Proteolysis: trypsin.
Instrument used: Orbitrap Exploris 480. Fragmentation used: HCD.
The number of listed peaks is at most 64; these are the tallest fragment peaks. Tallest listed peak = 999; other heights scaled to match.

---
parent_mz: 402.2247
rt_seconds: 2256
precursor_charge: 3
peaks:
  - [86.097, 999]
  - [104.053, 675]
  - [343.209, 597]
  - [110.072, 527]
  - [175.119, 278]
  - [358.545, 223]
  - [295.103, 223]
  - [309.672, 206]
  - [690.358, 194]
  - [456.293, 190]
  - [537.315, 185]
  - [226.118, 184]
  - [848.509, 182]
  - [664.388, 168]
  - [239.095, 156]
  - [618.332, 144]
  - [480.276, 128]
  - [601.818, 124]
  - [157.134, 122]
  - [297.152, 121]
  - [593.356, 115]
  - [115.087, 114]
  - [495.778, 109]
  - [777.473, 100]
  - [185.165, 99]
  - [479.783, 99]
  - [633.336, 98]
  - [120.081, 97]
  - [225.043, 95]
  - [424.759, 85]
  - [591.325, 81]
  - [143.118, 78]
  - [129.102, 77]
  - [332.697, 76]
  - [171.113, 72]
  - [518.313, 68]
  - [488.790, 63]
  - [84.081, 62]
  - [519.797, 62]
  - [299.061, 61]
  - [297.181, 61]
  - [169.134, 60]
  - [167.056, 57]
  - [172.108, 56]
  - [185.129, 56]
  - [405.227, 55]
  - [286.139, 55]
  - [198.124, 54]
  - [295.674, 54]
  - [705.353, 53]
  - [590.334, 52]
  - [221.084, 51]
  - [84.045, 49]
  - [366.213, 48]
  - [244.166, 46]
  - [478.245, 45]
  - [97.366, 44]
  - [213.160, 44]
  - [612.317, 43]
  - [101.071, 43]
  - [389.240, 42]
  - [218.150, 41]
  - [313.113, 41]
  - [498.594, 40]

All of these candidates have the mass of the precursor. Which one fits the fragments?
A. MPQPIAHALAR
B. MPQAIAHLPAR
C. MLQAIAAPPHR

B fits best.

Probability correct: 99%
Annotated peaks:
m/z 84.05: imm Q-NH3
m/z 86.10: imm L/I
m/z 101.07: imm Q
m/z 104.05: imm M
m/z 110.07: imm H
m/z 157.13: int AI-CO
m/z 172.11: y(3)++
m/z 175.12: y(1)
m/z 185.13: int AI
m/z 198.12: int PQ-CO
m/z 226.12: int PQ
m/z 297.18: y(5)++
m/z 332.70: y(6)++
m/z 343.21: y(3)
m/z 358.55: y(10)+++
m/z 389.24: y(7)++
m/z 424.76: y(8)++
m/z 456.29: y(4)
m/z 480.28: y(9)-NH3++
m/z 488.79: y(9)++
m/z 537.32: y(10)++
m/z 593.36: y(5)
m/z 612.32: b(6)
m/z 618.33: int PQAIAH
m/z 664.39: y(6)
m/z 777.47: y(7)
m/z 848.51: y(8)